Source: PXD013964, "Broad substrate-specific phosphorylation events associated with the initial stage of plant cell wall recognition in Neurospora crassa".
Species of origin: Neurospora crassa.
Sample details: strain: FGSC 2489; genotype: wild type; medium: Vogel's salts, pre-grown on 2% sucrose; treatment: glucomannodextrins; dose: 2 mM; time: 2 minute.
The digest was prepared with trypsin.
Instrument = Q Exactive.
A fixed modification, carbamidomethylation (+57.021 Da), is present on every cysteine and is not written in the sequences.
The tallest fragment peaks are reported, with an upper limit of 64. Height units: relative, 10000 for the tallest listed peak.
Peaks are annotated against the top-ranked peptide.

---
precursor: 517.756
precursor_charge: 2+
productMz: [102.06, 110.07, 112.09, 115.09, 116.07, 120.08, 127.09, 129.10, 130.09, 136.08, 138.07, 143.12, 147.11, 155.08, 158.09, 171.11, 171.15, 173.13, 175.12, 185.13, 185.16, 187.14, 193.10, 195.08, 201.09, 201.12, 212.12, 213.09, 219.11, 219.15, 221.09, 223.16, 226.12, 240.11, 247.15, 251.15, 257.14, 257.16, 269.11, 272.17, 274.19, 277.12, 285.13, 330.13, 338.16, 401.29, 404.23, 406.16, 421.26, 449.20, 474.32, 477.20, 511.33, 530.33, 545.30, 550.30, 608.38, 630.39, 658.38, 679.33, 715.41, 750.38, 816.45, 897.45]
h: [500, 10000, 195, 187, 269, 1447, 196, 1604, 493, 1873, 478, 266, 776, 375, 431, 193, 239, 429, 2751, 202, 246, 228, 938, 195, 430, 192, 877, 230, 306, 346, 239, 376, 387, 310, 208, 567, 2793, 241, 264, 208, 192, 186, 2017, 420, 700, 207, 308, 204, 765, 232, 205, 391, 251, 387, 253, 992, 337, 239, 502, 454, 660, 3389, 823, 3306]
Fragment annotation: imm E at 102.06 | imm H at 110.07 | imm R-NH3 at 112.09 | imm F at 120.08 | y1-NH3 at 158.09 | y1 at 175.12 | int(AE) at 201.09 | int(FA) at 219.11 | int(FV-CO) at 219.15 | int(FV) at 247.15 | a2 at 257.14 | y2-NH3 at 257.16 | y2 at 274.19 | int(EF) at 277.12 | b2 at 285.13 | int(AEE) at 330.13 | b3-H2O at 338.16 | y3-NH3 at 404.23 | int(EEF) at 406.16 | y3 at 421.26 | int(FAEE) at 477.20 | y4 at 550.30 | y6 at 750.38 | y7 at 897.45
Possible sequences: {"HFAEEFVR": "confident"}
Modifications: none
Elemental formula: C48H67N13O13
Bond coverage: 6 of 7
Source protein: GYF domain-containing protein (NCU09657, Q7S266)